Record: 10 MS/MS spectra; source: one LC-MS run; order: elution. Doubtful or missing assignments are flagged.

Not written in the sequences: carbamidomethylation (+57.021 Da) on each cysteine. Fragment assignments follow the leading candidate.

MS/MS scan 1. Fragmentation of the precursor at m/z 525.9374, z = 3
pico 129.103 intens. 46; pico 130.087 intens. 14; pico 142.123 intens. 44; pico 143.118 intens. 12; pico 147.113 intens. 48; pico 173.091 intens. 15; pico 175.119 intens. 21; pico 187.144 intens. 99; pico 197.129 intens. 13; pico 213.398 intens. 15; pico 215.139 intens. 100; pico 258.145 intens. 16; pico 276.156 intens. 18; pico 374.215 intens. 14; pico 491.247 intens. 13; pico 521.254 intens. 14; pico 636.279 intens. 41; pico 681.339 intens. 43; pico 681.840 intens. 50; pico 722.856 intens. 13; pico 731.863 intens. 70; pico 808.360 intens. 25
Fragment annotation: 147.113 y(1) +K | 276.156 y(2) +E | 491.247 y(4) +SQ | 681.339 y(12)++ | 731.863 y(13)++ +T | 215.139 b(2) +IT | 129.103 y(1)-H2O | 130.087 y(1)-NH3 | 258.145 y(2)-H2O | 722.856 y(13)-H2O++ | 197.129 b(2)-H2O | 187.144 a(2) | 681.840 y(12)++ iso1
Possible sequences:
#1 ITGTLRNEEASQEK	probable, 90%

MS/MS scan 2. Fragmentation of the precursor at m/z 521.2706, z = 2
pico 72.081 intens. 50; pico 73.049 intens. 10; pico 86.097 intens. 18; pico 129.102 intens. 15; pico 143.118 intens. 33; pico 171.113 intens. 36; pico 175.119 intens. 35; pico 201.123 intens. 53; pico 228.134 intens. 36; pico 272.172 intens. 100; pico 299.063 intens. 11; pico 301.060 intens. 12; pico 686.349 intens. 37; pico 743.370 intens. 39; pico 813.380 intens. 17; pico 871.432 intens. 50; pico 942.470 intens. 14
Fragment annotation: 175.119 y(1) +R | 686.349 y(6) | 743.370 y(7) +G | 871.432 y(9) +GA | 942.470 y(10) +A | 171.113 b(2) +VA | 228.134 b(3) +G | 143.118 a(2) | 72.081 Imm-V | 86.097 Imm-L/I
Possible sequences:
#1 VAGAGPGLEDR	confident, 99%

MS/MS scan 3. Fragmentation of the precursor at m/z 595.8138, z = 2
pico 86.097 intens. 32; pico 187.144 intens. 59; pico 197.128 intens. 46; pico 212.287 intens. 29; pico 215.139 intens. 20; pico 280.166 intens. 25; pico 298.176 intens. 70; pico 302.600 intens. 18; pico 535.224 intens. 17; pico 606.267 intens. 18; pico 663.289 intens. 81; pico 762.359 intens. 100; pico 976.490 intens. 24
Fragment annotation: 535.224 y(5) | 606.267 y(6) +A | 663.289 y(7) +G | 762.359 y(8) +V | 976.490 y(10) +TI | 215.139 b(2) +IT | 197.128 b(2)-H2O | 298.176 b(3)-H2O | 187.144 a(2) | 86.097 Imm-L/I
Possible sequences:
#1 ITTIVGANGCGK	probable, 90%

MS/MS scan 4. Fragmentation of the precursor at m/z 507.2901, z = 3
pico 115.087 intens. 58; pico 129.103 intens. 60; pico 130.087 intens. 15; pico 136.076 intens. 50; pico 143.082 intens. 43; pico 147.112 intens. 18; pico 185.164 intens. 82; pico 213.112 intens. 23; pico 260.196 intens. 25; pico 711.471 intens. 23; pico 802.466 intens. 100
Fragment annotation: 147.112 y(1) +K | 260.196 y(2) +I | 711.471 y(7) | 143.082 b(2) +AA | 129.103 y(1)-H2O | 130.087 y(1)-NH3 | 115.087 a(2) | 136.076 Imm-Y
Possible sequences:
#1 AAYDM(ox)IKPAVAIIK	probable, 90%

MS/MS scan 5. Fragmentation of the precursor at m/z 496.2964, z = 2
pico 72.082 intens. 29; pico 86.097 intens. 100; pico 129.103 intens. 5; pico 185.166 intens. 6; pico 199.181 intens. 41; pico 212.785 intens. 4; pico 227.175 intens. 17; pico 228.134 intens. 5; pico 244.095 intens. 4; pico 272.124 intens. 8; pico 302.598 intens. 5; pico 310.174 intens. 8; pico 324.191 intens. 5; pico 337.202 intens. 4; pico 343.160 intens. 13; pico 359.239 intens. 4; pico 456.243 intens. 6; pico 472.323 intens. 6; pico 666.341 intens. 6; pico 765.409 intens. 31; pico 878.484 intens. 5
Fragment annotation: 765.409 y(7) | 878.484 y(8) +L | 227.175 b(2) +LL | 129.103 y(1)-H2O | 199.181 a(2) | 86.097 Imm-L/I
Possible sequences:
#1 LLSSFPSLK	probable, 90%

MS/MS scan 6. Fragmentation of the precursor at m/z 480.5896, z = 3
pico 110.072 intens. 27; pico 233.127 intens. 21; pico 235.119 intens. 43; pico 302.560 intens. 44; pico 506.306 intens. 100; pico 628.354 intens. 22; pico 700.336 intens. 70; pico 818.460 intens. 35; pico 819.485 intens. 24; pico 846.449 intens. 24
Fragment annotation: 506.306 y(4) | 700.336 b(5) | 235.119 PH internal | 110.072 Imm-H
Possible sequences:
#1 EWLRDPHFALR	possible, 60%

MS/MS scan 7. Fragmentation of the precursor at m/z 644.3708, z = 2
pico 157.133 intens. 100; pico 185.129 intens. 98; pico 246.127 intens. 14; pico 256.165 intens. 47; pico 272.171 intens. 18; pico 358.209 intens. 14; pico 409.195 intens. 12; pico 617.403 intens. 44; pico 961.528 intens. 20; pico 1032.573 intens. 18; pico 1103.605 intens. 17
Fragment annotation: 617.403 y(5) | 961.528 y(8) +SEQ | 1032.573 y(9) +A | 1103.605 y(10) +A | 185.129 b(2) +AL | 256.165 b(3) +A | 157.133 a(2) | 358.209 PFL internal
Possible sequences:
#1 ALAASEQPFLLK	probable, 90%

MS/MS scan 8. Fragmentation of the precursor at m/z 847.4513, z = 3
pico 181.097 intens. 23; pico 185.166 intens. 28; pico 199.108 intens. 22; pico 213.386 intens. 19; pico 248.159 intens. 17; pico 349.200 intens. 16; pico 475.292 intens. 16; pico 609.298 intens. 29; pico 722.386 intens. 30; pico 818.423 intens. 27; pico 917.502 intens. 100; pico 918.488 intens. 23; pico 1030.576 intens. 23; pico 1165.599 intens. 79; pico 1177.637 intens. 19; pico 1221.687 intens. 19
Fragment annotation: 475.292 y(4) | 818.423 y(7) +DDL | 917.502 y(8) +V | 1030.576 y(9) +L | 1177.637 y(10) +F | 1165.599 b(12) | 185.166 a(2) | 181.097 PT-H2O internal | 199.108 PT internal
Possible sequences:
#1 VIGVGPHAAAYEPTFLVDDLTQVK	probable, 90%

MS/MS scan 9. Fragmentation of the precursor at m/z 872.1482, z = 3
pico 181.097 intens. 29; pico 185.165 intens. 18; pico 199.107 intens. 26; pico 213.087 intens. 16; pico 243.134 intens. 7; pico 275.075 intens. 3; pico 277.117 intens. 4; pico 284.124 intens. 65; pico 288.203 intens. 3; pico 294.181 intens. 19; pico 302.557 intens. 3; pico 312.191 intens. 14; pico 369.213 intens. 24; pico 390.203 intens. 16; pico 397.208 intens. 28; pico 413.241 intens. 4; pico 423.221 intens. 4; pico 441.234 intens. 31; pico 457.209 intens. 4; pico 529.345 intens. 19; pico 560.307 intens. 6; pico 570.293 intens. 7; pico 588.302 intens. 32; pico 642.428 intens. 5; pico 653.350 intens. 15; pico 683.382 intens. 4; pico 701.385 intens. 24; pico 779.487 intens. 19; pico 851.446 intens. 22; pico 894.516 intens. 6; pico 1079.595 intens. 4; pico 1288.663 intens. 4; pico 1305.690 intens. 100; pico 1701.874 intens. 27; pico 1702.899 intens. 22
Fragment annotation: 288.203 y(2) +LR | 529.345 y(5) +GAL | 642.428 y(6) +I | 779.487 y(7) +H | 894.516 y(8) +D | 1079.595 y(10) +NA | 1305.690 y(12) +PE | 653.350 y(12)++ | 1701.874 y(16) | 851.446 y(16)++ | 1288.663 y(12)-NH3 | 701.385 y(13)-NH3++ | 1702.899 b(16)-H2O | 185.165 a(2) | 181.097 PT-H2O internal | 199.107 PT internal | 213.087 PD internal | 243.134 LE internal | 277.117 EF internal | 284.124 PDA internal | 294.181 PTL-H2O internal | 312.191 PTL internal | 390.203 LEF internal | 397.208 IPDA internal | 441.234 PTLE internal | 588.302 PTLEF internal
Possible sequences:
#1 LVPTLEFIPDALPENADHIGALLR	probable, 90%

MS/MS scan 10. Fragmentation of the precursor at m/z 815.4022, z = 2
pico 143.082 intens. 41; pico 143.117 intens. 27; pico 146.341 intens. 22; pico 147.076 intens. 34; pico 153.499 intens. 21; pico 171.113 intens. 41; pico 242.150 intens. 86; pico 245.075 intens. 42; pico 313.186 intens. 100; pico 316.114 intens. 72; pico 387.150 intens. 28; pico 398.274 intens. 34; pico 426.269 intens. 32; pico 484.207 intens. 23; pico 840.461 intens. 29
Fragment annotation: 147.076 y(2) +AG | 171.113 b(2) +GL | 242.150 b(3) +A | 313.186 b(4) +A | 426.269 b(5) +L | 143.117 a(2) | 398.274 a(5) | 143.082 AA internal | 245.075 DE internal | 316.114 ADE internal | 387.150 ADEA internal
Possible sequences:
#1 GLAALDDALSVADEAAAG	probable, 90%

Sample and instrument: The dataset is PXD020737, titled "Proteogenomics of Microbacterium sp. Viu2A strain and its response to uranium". Species sampled: Microbacterium sp. Shotgun proteomics of the bacterium Microbacterium sp. Viu2A exposed to 10 µM uranyl nitrate versus an unexposed control. Cells were sampled 30 min, 4 h and 24 h after exposure, and proteins were identified against a database derived from the strain's complete genome. Proteins separated briefly by SDS-PAGE, excised as polyacrylamide bands, trypsin-digested; peptides analysed by nanoLC-MS/MS on a Q Exactive HF with a 180-min gradient. Sample details: strain: Viu2A. The protease used was trypsin. What were the spectra measured on? Q Exactive HF.